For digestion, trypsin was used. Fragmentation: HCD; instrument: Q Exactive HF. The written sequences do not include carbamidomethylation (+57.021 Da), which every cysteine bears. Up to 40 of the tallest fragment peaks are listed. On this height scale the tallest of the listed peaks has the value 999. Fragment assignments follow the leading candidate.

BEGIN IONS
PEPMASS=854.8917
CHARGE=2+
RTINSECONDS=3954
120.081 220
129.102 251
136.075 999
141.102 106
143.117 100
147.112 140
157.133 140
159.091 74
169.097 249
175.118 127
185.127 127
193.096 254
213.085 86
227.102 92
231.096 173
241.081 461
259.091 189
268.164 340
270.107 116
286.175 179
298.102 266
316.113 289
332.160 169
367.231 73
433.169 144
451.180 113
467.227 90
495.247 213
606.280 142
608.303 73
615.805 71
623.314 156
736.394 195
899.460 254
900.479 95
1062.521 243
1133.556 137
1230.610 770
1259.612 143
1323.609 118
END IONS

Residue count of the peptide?
A total of 15 residues.

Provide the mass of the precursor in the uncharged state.
Mass (neutral) 1707.769 Da, computed as (m/z − 1.00728) × 2.

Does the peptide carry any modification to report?
The answer is no.

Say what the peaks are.
147.112 (y1 +K); 623.314 (y6); 736.394 (y7 +L); 899.460 (y8 +Y); 1062.521 (y9 +Y); 1133.556 (y10 +A); 1230.610 (y11 +P); 615.805 (y11(2+)); 259.091 (b2 +EE); 316.113 (b3 +G); 129.102 (y1-18); 606.280 (y6-17); 241.081 (b2-18); 298.102 (b3-18); 231.096 (a2); 141.102 (PA-28 internal); 169.097 (PA internal); 332.160 (YPA internal); 608.303 (PAYYL internal); 120.081 (immonium F); 136.075 (immonium Y)

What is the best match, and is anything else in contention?
1) EEGYPAYYLQGGFSK - 0.99

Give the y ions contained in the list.
y1, y6, y7, y8, y9, y10 and y11.

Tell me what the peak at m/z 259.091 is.
Ion: b2. m/z: 259.091. Corresponds to the first 2 residues (EE), charge 1+.

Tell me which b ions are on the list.
b2 and b3.

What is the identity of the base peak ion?
That peak, m/z 136.075, is immonium Y: the immonium ion of tyrosine.